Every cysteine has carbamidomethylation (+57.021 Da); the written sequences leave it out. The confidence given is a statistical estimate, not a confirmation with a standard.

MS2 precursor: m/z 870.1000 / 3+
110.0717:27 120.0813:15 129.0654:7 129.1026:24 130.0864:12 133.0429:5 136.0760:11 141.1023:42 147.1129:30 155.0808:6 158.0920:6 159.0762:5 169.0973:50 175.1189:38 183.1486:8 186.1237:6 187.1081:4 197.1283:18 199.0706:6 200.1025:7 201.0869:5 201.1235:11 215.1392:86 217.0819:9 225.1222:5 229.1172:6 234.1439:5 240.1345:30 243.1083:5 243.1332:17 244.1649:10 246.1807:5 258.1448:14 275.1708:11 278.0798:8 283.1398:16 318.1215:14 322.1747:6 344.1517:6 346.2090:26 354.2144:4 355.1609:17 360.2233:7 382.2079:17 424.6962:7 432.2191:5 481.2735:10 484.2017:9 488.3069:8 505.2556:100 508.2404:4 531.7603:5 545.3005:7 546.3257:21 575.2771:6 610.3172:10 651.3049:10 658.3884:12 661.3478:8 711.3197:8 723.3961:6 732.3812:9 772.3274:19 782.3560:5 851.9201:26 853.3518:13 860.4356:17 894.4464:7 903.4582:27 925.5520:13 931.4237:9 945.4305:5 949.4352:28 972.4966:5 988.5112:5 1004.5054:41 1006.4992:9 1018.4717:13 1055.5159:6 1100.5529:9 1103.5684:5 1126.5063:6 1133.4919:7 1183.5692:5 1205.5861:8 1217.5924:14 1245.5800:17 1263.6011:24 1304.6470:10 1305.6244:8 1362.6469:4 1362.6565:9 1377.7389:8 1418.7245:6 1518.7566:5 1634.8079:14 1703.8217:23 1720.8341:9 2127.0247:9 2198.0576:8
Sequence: EIPAAN[Deamidated]EVQHTLSNVTGNADSIAQK
ID confidence: high, 95%
Alternative assignments: -
PTMs: deamidation on N6; Elemental formula: C109H178N32O42; Calculated mass: 2607.2776 Da; Share of listed intensity explained: 36%; Backbone bonds with an ion: 16 of 24; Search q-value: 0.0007; Residues the ladder does not order: E1-I2, P3-A4, E7-H10, T11-L12, G17-N18, S21-I22
Peaks accounted for: a2 215.1392, y10 1004.5054, internal-PAA 240.1345, y1 147.1129, imm. H 110.0717, y9 903.4582, y3 346.2090, y1-H2O 129.1026, y5 546.3257, b2 243.1332, internal-PAAN[Deamidated] 355.1609, y12 1217.5924, y2-NH3 258.1448, y1-NH3 130.0864, y2 275.1708, b12 1304.6470, y19++ 1006.4992, y7 732.3812, y20 2127.0247, internal-PAAN[Deamidated]E 484.2017, y21 2198.0576, y6 661.3478, b3-H2O 322.1747, y20-NH3++ 1055.5159, internal-GNA 243.1083, y11 1103.5684, b2-H2O 225.1222, y15 1518.7566, y23++ 1183.5692

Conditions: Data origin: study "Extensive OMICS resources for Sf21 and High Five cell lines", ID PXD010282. Organisms in this study: Spodoptera frugiperda and Trichoplusia ni. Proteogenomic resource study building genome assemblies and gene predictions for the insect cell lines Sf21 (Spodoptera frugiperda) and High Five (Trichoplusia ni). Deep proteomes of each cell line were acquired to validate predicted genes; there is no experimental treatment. Experimental condition: strain: Sf21; material: cells; extract: tryptic peptides, high pH reversed-phase prefractionated; method: MaxQuant Andromeda peak list, HCD FTMS. Proteolysis: trypsin. Processing: isotope clusters collapsed and converted to charge 1; other peaks left as measured.